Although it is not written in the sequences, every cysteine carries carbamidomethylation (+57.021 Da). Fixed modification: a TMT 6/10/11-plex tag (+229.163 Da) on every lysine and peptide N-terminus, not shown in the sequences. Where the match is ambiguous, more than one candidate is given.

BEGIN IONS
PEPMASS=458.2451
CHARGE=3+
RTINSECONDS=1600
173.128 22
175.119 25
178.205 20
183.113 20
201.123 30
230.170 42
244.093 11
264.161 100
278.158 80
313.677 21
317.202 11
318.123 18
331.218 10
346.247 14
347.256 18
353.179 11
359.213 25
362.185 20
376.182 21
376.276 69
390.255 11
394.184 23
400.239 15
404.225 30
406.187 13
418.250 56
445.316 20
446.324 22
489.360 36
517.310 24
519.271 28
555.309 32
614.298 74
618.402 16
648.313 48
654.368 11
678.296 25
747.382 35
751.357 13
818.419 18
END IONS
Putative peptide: STHAVELACR
Estimated probability: 0.99
Other candidates: none
Theoretical neutral mass: 1371.7132 Da
Matched intensity: 40%
Protein's organism: Mus musculus
Peak assignments:
175.119,y1
230.170,whole tag
278.158,b3^2+
313.677,b4^2+
317.202,b1
318.123,y2-17
390.255,a2
400.239,b2-18
406.187,y3
418.250,b2
519.271,y4
555.309,b3
648.313,y5
747.382,y6
818.419,y7

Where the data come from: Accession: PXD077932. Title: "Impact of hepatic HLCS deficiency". Species of origin: Mus musculus. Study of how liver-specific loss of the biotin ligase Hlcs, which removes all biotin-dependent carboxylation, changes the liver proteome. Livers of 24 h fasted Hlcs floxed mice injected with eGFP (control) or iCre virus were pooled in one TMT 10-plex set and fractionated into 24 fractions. Experimental condition: run type: fraction series; material: liver; genotype: Hlcs floxed; time: 24 h fasted; tmt mix: eGFP-injected control and iCre-injected Hlcs liver knockout; fraction: 21. Proteolysis: trypsin. The fragmentation method was HCD, and the measurements were made on Orbitrap Fusion Lumos.